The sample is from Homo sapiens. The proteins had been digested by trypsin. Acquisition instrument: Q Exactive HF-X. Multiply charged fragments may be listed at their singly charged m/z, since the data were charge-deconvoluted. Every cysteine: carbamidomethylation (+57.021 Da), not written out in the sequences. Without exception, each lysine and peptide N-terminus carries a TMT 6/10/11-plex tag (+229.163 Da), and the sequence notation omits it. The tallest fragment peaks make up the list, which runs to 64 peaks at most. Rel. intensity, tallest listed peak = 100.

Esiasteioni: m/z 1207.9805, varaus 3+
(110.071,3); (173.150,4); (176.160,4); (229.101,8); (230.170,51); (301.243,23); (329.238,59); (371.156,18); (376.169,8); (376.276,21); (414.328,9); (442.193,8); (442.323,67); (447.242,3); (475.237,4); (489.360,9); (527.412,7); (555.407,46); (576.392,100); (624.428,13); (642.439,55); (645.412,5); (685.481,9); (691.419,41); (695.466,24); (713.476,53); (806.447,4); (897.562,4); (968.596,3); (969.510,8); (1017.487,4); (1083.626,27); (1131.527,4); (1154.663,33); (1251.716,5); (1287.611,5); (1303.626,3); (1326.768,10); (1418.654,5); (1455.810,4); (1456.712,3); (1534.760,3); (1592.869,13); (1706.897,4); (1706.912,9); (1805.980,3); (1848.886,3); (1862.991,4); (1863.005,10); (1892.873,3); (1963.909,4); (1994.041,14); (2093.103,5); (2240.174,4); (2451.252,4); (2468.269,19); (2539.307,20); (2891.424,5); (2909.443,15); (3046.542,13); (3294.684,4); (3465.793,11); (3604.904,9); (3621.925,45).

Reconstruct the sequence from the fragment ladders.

The 3+ precursor ion, m/z 1207.9805, has neutral mass 3620.920 Da.

Series: y; read from: C-terminus; start: water plus a proton (19.018):
y1 376.276: +357.258 = K(+229.16)
y2 489.360: +113.084 = L/I
y3 576.392: +87.032 = S
y4 691.419: +115.027 = maybe D
y5 806.447: +115.028 = D
y6 969.510: +163.063 = Y
y7 1326.768: +357.258 = K(+229.16)
y8 1455.810: +129.042 = E
y9 1592.869: +137.059 = H
y10 1706.912: +114.043 = N
y11 1805.980: +99.068 = V
y12 1863.005: +57.025 = G
y13 1994.041: +131.036 = M
y14 2093.103: +99.062 = V
y15 2240.174: +147.071 = F
y17 2468.269: +228.095 = possibly D + L/I, or E + V, or M + P, or N + N (order not shown)
y18 2539.307: +71.038 = A
y? 2909.443: +370.136 = a stretch that the mass alone does not identify
Subtracting the last y ion from MH+: 712.48 = a stretch that the mass alone does not identify

For the b series, read from the N-terminus and start from a proton (1.007):
b1 329.238: +328.231 = V with the terminal +229.16
b2 442.323: +113.085 = L/I
b3 555.407: +113.084 = L/I
b4 642.439: +87.032 = S
b5 713.476: +71.037 = A
b7 897.562: +184.086 = possibly P + S (order not shown)
b8 968.596: +71.034 = A
b9 1083.626: +115.030 = D
b10 1154.663: +71.037 = A
b11 1251.716: +97.053 = P
b? 3046.542: +1794.826 = a stretch that the mass alone does not identify
Remainder from the last b ion to MH+ minus water: 557.37 = a stretch that the mass alone does not identify

From b 1251.716, y 2240.174 and the neutral mass: 131.04 = M

From these steps alone: VLLSA{184.086}ADAPMFVMGVNHEKYD{115.027}SLK. L = Leu or Ile.

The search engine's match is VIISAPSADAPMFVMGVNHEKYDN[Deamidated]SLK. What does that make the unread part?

- PS: calculated 184.085, observed 184.086
- N[Deamidated]: calculated 115.027, observed 115.027
Peptide mass: 3620.919 Da (calculated).

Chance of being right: 0.99
Annotation: 576.392 is y3 | 442.323 is b2 | 329.238 is b1 | 642.439 is b4 | 713.476 is b5 | 230.170 is cleaved tag | 555.407 is b3 | 3621.925 is precursor | 691.419 is y4 | 1154.663 is b10 | 1083.626 is b9 | 695.466 is b5-H2O | 301.243 is a1 | 376.276 is y1 | 2539.307 is y18 | 2468.269 is y17 | 371.156 is int. PSAD | 2909.443 is y22 | 1994.041 is y13 | 3046.542 is b24 | 1592.869 is y9 | 624.428 is b4-H2O | 1326.768 is y7 | 1863.005 is y12 | 1706.912 is y10 | 489.360 is y2 | 685.481 is a5 | 414.328 is a2 | 442.193 is int. PSADA | 376.169 is int. PMF | 969.510 is y6 | 229.101 is int. PM | 527.412 is a3 | 2093.103 is y14 | 2891.424 is y22-H2O | 1251.716 is b11 | 806.447 is y5 | 2240.174 is y15 | 475.237 is int. PMFV | 897.562 is b7 | 2451.252 is y17-NH3 | 1455.810 is y8 | 110.071 is imm H | 1805.980 is y11 | 968.596 is b8